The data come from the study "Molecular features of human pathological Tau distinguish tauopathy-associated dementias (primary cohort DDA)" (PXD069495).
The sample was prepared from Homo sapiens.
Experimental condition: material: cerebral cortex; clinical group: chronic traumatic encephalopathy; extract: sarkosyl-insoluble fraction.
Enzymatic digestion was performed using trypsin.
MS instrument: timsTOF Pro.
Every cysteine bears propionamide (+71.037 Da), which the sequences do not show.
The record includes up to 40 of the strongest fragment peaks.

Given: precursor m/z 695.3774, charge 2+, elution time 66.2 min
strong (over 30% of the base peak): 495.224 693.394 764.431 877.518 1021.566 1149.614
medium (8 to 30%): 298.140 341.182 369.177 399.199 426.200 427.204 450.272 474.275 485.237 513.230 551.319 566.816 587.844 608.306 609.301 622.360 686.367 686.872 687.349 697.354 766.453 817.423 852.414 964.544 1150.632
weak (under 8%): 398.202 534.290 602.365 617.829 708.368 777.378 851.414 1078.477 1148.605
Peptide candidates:
  EQPASIAVNFVSK (40%)
  EQPASAIVNFVSK (15%)
  another sequence or form (45%)
These differ by one swap of neighbours.
Peak assignments (first sequence):
ion	m/z
y7	764.43
y6	693.39
y8	877.52
b5-H2O	495.22
b6-H2O	608.31
y9	964.54
b5	513.23
b4	426.20
y11++	566.82
prec-H2O++ M+1	686.87
prec-H2O++	686.37
b7	697.35
a5	485.24
a4	398.20